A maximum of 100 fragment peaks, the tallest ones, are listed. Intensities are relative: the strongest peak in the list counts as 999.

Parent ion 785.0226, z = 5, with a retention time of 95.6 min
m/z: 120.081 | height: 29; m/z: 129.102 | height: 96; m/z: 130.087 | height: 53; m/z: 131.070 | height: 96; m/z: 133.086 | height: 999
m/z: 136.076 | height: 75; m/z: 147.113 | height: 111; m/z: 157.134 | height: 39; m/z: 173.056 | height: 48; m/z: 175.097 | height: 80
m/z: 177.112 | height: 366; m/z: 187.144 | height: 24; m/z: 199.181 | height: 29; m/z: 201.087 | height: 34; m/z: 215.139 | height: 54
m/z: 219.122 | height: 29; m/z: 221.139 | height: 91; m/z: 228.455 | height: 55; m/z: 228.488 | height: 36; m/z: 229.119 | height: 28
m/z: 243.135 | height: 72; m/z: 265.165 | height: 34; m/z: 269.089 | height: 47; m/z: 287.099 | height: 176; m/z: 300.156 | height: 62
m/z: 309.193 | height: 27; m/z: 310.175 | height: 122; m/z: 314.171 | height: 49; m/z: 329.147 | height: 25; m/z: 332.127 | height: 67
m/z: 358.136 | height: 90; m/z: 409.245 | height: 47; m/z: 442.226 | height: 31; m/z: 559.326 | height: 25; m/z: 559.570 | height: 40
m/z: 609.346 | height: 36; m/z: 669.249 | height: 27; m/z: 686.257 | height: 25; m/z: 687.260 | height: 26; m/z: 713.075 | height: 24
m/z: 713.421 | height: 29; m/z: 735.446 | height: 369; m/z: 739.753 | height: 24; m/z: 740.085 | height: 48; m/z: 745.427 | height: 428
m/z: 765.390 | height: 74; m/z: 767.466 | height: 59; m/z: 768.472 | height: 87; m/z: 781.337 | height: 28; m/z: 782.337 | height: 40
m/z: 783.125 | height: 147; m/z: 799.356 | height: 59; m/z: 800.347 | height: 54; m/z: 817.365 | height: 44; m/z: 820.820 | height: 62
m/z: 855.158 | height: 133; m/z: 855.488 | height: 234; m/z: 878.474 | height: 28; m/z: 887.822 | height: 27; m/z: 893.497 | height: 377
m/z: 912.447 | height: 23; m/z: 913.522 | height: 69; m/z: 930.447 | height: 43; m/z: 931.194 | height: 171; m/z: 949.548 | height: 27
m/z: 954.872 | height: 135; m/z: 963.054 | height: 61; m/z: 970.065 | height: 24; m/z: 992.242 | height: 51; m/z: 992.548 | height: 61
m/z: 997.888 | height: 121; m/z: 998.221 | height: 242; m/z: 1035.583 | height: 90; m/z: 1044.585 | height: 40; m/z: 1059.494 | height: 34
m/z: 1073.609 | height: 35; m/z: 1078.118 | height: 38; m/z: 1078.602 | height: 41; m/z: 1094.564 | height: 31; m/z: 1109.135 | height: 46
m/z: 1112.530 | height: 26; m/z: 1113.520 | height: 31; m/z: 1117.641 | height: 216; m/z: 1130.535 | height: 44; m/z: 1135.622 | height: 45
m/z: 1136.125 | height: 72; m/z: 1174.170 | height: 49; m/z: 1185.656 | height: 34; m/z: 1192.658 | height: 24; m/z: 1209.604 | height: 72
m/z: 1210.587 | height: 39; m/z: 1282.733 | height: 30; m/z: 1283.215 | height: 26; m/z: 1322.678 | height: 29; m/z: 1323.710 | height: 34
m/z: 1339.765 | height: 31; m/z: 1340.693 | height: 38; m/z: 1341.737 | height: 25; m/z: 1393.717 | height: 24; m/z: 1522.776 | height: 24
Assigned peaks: [(147.113, "y1"), (310.175, "y2"), (409.245, "y3"), (735.446, "y12++"), (970.065, "y16++"), (713.075, "y18+++"), (1117.641, "y19++"), (745.427, "y19+++"), (1174.170, "y20++"), (783.125, "y20+++"), (820.820, "y21+++"), (855.158, "y22+++"), (893.497, "y23+++"), (931.194, "y24+++"), (954.872, "y25+++"), (997.888, "y26+++"), (1035.583, "y27+++"), (173.056, "b2"), (287.099, "b3"), (358.136, "b4"), (817.365, "b9"), (930.447, "b10"), (1059.494, "b11"), (1130.535, "b12"), (129.102, "y1-H2O"), (130.087, "y1-NH3"), (1109.135, "y19-NH3++"), (269.089, "b3-H2O"), (687.260, "b8-NH3"), (799.356, "b9-H2O"), (800.347, "b9-NH3"), (912.447, "b10-H2O"), (1112.530, "b12-H2O"), (1113.520, "b12-NH3"), (187.144, "internal TL-CO"), (201.087, "internal EA"), (215.139, "internal TL"), (229.119, "internal LD"), (243.135, "internal LE"), (300.156, "internal ALD"), (314.171, "internal LEA"), (332.127, "internal LDC"), (136.076, "immonium Y"), (855.488, "y22+++ 13C"), (998.221, "y26+++ 13C")]
ID: DGNASGTTLLEALDCILPPTRPTDKPLRLPLQDVYK, 0.99
Modified residues: none | Elemental formula: C173H286N46O55S | Calculated mass: 3920.0717 Da | Matched intensity: 56% | Cleavages seen: 18 of 35 | Neutral mass: 3920.077 Da | Order not shown by the fragments: D1-G2, S5-L9, P19-T20, R21-D24, K25-D33

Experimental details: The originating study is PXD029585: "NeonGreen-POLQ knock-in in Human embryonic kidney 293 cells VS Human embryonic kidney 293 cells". The sample is from Homo sapiens. Recorded for this sample: strain: HEK-293T; material: nuclear extract; extract: mNeonGreen-Trap immunoprecipitation. The proteins had been digested by trypsin. Instrument used: Orbitrap Exploris 480. Fragmentation used: HCD.